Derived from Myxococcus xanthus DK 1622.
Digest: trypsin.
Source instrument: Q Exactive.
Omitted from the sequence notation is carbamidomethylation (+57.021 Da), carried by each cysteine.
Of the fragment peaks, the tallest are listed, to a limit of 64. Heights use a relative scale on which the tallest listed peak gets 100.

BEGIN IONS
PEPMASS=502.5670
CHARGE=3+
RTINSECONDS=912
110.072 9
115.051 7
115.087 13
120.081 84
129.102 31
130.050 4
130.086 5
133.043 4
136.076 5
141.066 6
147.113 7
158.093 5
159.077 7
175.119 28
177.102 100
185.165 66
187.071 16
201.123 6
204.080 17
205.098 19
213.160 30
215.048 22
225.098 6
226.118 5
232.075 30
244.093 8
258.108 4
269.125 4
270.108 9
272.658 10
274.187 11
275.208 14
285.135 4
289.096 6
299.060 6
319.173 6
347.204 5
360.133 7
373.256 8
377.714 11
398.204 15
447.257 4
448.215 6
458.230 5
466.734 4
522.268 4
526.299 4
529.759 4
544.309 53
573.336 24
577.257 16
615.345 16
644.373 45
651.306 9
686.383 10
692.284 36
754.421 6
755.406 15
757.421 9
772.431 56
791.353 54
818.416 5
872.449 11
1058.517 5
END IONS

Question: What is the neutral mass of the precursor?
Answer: 1504.679 Da, where the mass equals 3 times (m/z − 1.00728).

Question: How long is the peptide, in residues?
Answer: Residue count: 16.

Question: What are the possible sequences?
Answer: GFGGEGEDAAAPGDKK
Confidence: 0.99
Alternative assignments: none in contention

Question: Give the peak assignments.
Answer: 147.113 [y(1)]; 275.208 [y(2)]; 447.257 [y(4)]; 544.309 [y(5)]; 272.658 [y(5) 2+]; 615.345 [y(6)]; 686.383 [y(7)]; 757.421 [y(8)]; 872.449 [y(9)]; 1058.517 [y(11)]; 529.759 [y(11) 2+]; 651.306 [y(14) 2+]; 205.098 [b(2)]; 129.102 [y(1)-H2O]; 130.086 [y(1)-NH3]; 526.299 [y(5)-H2O]; 177.102 [a(2)]; 226.118 [int(APG)]; 244.093 [int(GGE)]; 258.108 [int(DAA)]; 270.108 [int(PGD)]; 398.204 [int(PGDK)]; 120.081 [imm. F]
Apparently also in the isolation window: ACQAAEVVR, 2+, precursor 502.26. Ions: 175.119 [y(1)]; 232.075 [b(2)]; 274.187 [y(2)]; 360.133 [b(3)]; 373.256 [y(3)]; 573.336 [y(5)]; 644.373 [y(6)]; 772.431 [y(7)]